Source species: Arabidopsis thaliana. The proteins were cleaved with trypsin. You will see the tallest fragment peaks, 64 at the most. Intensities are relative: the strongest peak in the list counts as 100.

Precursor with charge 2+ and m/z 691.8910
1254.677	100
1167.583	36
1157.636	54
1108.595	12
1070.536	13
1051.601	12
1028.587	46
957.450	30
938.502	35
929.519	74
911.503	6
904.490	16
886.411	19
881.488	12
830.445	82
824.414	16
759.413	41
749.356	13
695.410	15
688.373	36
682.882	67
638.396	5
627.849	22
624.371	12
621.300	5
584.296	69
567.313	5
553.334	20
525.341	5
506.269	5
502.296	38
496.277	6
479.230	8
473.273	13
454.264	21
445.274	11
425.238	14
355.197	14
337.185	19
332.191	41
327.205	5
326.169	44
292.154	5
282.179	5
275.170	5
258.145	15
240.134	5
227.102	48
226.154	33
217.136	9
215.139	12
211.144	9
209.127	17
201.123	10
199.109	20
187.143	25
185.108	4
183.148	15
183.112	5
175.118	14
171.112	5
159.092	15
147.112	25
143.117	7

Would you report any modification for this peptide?
Modifications to report: none.

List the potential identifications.
KPEVVAAWGIGQK [confident]

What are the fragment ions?
143.117 internal VA-CO, 147.112 y1, 159.092 imm(W), 171.112 internal VA, 199.109 internal PE-CO, 209.127 b2-NH3, 226.154 b2, 227.102 internal PE, 258.145 y2-NH3, 275.170 y2, 326.169 internal PEV, 327.205 a3, 332.191 y3, 337.185 b3-H2O, 355.197 b3, 425.238 internal PEVV, 445.274 y4, 454.264 b4, 496.277 internal PEVVA, 502.296 y5, 525.341 a5, 553.334 b5, 567.313 internal PEVVAA, 624.371 b6, 627.849 y12 2+, 682.882 precursor-H2O 2+, 688.373 y6, 695.410 b7, 759.413 y7, 830.445 y8, 881.488 b8, 929.519 y9, 938.502 b9, 1028.587 y10, 1051.601 b10, 1108.595 b11, 1157.636 y11, 1254.677 y12

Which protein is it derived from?
COP9 signalosome complex subunit 8 (CSN8, P43255), residues 73 to 85 (other genes whose proteins hold it: 1).